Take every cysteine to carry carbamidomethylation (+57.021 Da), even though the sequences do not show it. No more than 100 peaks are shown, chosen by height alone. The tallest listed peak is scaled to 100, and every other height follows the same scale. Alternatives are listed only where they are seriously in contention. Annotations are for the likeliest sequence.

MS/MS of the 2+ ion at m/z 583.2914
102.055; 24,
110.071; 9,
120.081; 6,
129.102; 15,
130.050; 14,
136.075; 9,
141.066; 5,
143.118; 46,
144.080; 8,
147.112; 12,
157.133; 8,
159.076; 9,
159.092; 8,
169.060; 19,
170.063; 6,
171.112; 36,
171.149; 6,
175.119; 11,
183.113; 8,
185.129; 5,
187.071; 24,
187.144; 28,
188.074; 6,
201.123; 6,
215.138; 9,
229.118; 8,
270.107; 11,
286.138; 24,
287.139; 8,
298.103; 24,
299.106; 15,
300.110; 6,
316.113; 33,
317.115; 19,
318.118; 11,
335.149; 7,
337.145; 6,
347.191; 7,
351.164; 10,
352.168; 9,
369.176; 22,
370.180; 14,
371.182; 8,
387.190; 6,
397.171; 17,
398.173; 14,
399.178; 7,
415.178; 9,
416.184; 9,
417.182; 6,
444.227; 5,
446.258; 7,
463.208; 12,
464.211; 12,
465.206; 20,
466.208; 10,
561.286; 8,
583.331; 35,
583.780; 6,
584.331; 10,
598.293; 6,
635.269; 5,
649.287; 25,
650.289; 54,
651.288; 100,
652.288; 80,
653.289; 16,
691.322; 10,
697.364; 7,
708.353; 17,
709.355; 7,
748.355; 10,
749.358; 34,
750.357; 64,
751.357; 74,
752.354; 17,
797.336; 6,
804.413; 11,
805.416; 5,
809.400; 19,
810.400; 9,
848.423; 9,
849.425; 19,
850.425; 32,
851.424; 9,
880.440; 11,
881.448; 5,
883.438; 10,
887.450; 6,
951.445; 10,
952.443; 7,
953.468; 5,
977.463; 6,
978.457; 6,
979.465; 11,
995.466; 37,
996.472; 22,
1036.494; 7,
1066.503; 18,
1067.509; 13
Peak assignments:
  147.11 y1
  347.19 y3
  446.26 y4
  561.29 y5
  708.35 y6
  809.40 y7
  880.44 y8
  995.47 y9
  1066.50 y10
  171.11 b2
  286.14 b3
  129.10 y1-H2O
  691.32 y6-NH3
  977.46 y9-H2O
  143.12 a2
  102.06 imm E
  120.08 imm F
  287.14 b3+i
  709.36 y6+i
  810.40 y7+i
  881.45 y8+i
  996.47 y9+i
  1067.51 y10+i
ID: VADATFDVAEK
Posterior probability: 99%
Elemental formula: C51H80N12O19
Precursor mass error: +1.7 ppm
Explained intensity: 23%
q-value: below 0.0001
Likely co-fragmented peptide: EGEVVWQCR, 2+, precursor 581.77. Ions: y1 175.12, b2 187.07, b3 316.11, y2 335.15, b4 415.18, y3 463.21, y4 649.29, y5 748.36

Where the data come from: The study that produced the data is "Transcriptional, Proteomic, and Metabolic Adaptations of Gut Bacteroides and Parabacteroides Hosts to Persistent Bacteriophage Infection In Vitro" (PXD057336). The peptides result from digestion with trypsin. Spectra were acquired by HCD fragmentation; the instrument was Orbitrap Exploris 480.